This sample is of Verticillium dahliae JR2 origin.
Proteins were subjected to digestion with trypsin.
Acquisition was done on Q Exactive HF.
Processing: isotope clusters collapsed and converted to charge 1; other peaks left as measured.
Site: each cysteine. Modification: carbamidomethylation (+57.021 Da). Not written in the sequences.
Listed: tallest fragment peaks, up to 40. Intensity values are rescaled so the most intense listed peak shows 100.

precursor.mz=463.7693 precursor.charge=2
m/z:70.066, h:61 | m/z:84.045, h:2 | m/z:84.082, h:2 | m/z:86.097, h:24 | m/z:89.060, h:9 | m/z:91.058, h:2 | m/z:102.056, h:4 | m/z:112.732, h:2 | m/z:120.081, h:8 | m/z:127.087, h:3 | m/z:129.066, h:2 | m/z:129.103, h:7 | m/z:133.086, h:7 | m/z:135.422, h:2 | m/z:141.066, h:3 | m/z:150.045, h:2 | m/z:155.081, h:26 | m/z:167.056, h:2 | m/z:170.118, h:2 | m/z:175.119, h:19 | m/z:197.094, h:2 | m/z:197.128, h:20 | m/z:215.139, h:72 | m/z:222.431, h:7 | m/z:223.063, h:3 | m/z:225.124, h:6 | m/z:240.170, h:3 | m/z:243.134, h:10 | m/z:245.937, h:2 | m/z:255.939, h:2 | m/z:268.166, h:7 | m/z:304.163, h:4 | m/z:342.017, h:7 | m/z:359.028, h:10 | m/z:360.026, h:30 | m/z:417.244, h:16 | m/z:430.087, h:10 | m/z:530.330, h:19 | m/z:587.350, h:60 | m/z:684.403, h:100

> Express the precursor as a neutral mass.
Applying (m/z − 1.00728) × 2 yields 925.524 Da.

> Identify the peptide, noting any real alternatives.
{"ELPGLLER": "confident, 99%"}

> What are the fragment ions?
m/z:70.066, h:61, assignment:Imm-P | m/z:84.045, h:2, assignment:Imm-E-H2O | m/z:84.082, h:2, assignment:? | m/z:86.097, h:24, assignment:Imm-L/I | m/z:89.060, h:9, assignment:? | m/z:91.058, h:2, assignment:? | m/z:102.056, h:4, assignment:a1 | m/z:112.732, h:2, assignment:? | m/z:120.081, h:8, assignment:? | m/z:127.087, h:3, assignment:internal PG-CO | m/z:129.066, h:2, assignment:? | m/z:129.103, h:7, assignment:? | m/z:133.086, h:7, assignment:? | m/z:135.422, h:2, assignment:? | m/z:141.066, h:3, assignment:? | m/z:150.045, h:2, assignment:? | m/z:155.081, h:26, assignment:internal PG | m/z:167.056, h:2, assignment:? | m/z:170.118, h:2, assignment:? | m/z:175.119, h:19, assignment:y1 | m/z:197.094, h:2, assignment:? | m/z:197.128, h:20, assignment:? | m/z:215.139, h:72, assignment:a2 | m/z:222.431, h:7, assignment:? | m/z:223.063, h:3, assignment:? | m/z:225.124, h:6, assignment:b2-H2O | m/z:240.170, h:3, assignment:? | m/z:243.134, h:10, assignment:b2 | m/z:245.937, h:2, assignment:? | m/z:255.939, h:2, assignment:? | m/z:268.166, h:7, assignment:internal LPG | m/z:304.163, h:4, assignment:y2 | m/z:342.017, h:7, assignment:? | m/z:359.028, h:10, assignment:? | m/z:360.026, h:30, assignment:? | m/z:417.244, h:16, assignment:y3 | m/z:430.087, h:10, assignment:? | m/z:530.330, h:19, assignment:y4 | m/z:587.350, h:60, assignment:y5 | m/z:684.403, h:100, assignment:y6

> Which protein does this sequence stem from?
S-formylglutathione hydrolase (BJF96_g4473, A0AA44WLR5), residues 127 to 134; number of other genes with the same peptide: 1.

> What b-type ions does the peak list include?
b2.